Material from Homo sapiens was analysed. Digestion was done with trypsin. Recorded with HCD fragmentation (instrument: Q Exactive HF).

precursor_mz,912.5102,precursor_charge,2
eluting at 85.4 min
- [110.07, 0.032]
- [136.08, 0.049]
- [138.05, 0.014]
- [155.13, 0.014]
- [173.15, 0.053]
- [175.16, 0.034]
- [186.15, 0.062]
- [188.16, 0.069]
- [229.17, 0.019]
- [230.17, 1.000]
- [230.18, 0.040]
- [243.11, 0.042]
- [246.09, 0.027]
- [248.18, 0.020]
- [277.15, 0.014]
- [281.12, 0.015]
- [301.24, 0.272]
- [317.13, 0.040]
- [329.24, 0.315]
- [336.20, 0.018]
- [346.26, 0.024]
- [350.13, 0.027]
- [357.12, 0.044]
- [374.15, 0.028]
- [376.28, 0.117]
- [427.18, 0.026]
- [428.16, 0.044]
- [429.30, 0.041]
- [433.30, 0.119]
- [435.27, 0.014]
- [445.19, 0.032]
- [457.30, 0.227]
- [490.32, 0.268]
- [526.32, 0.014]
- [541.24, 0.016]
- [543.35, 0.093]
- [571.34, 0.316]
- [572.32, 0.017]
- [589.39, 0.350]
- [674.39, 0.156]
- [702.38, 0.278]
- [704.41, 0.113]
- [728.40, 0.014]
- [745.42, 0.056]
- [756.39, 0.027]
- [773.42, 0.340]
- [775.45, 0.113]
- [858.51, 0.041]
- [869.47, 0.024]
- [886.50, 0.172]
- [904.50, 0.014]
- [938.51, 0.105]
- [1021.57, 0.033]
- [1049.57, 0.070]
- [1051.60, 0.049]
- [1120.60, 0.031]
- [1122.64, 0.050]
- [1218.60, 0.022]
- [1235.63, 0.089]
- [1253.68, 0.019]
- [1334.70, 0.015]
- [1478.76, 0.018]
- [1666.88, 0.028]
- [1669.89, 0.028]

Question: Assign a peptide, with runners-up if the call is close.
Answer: (tmt)-VQNMALYADVGGK(tmt) [99%]

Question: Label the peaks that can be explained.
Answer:
136.08 immonium Y
230.17 whole tag
243.11 internal QN
246.09 internal NM
277.15 internal LY
301.24 a1
317.13 internal NMA
329.24 b1
350.13 internal YAD
374.15 internal QNM
376.28 y1
429.30 a2
433.30 y2
445.19 internal QNMA
457.30 b2
490.32 y3
543.35 a3
571.34 b3
589.39 y4
674.39 a4
702.38 b4
704.41 y5
745.42 a5
756.39 b5-NH3
773.42 b5
775.45 y6
858.51 a6
869.47 b6-NH3
886.50 b6
938.51 y7
1021.57 a7
1049.57 b7
1051.60 y8
1120.60 b8
1122.64 y9
1218.60 b9-NH3
1235.63 b9
1253.68 y10
1334.70 b10
1478.76 y12-NH3

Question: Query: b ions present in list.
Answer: b1, b2, b3, b4, b5, b6, b7, b8, b9 and b10.

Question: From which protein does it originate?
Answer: Translocon-associated protein subunit delta (SSR4, P51571), residues 61 to 73.

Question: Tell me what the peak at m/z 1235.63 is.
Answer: mz=1235.63; ion=b9; description=the first 9 residues (VQNMALYAD), charge 1+

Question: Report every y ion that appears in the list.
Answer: y1, y2, y3, y4, y5, y6, y7, y8, y9 and y10.